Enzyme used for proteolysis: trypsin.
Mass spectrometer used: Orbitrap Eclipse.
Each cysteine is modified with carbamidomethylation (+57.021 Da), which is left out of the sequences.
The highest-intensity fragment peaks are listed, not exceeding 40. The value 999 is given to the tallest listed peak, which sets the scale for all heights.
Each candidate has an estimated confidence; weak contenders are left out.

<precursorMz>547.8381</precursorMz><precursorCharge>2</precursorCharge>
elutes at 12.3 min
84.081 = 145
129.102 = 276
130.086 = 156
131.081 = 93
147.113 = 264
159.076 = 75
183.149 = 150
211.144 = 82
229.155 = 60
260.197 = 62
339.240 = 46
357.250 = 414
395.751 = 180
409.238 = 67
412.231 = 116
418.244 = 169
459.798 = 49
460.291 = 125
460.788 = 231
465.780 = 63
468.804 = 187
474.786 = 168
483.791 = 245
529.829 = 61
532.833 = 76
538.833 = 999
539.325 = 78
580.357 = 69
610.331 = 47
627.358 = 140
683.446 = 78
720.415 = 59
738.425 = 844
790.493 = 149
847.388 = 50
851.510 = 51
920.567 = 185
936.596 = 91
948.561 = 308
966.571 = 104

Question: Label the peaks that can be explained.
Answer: 147.113 [y1], 260.197 [y2], 357.250 [y3], 683.446 [y6], 936.596 [y8], 468.804 [y8 2+], 159.076 [b2], 412.231 [b4], 610.331 [b6], 738.425 [b7], 418.244 [b8 2+], 948.561 [b9], 474.786 [b9 2+], 129.102 [y1-H2O], 130.086 [y1-NH3], 339.240 [y3-H2O], 459.798 [y8-H2O 2+], 460.291 [y8-NH3 2+], 720.415 [b7-H2O], 409.238 [b8-H2O 2+], 465.780 [b9-H2O 2+], 131.081 [a2], 920.567 [a9], 538.833 [parent-H2O 2+], 539.325 [parent-NH3 2+], 183.149 [int(PL-CO)], 211.144 [int(PL)], 580.357 [int(PRPTK)], 84.081 [Imm-K-NH3]

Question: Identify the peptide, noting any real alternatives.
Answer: ASPRPTKPLK
Posterior probability: 0.99
Runners-up: none

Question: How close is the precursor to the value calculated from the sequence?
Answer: Referenced to the computed m/z of 547.8377, the error is +0.8 ppm.